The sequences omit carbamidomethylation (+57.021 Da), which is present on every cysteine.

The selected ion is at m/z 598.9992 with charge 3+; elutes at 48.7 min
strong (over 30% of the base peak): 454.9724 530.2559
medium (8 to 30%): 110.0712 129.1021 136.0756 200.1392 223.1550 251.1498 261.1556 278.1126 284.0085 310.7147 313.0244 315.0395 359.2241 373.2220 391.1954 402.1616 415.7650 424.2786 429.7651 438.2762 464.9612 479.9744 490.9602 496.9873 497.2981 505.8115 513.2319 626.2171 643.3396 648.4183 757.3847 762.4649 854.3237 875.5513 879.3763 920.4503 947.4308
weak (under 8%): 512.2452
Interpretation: HLKGLVNLYNLPGDNK
Confidence: 0.99
Mass error: -1.7 ppm
Intensity explained: 55%
Ion assignments:
ion	m/z
y5	530.2559
Y immonium	136.0756
y7	757.3847
y8	920.4503
y2	261.1556
y6	643.3396
b2	251.1498
H immonium	110.0712
b8^2+	438.2762
y1-18	129.1021
a2	223.1550
y5-17	513.2319
b6	648.4183
b7	762.4649
b8-17^2+	429.7651
internal YN	278.1126
b7-17^2+	373.2220
b8	875.5513
internal NLY	391.1954
y5-18	512.2452

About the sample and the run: The origin of the sample is Homo sapiens. Proteins were proteolysed with trypsin. The technique used to fragment the peptides was HCD.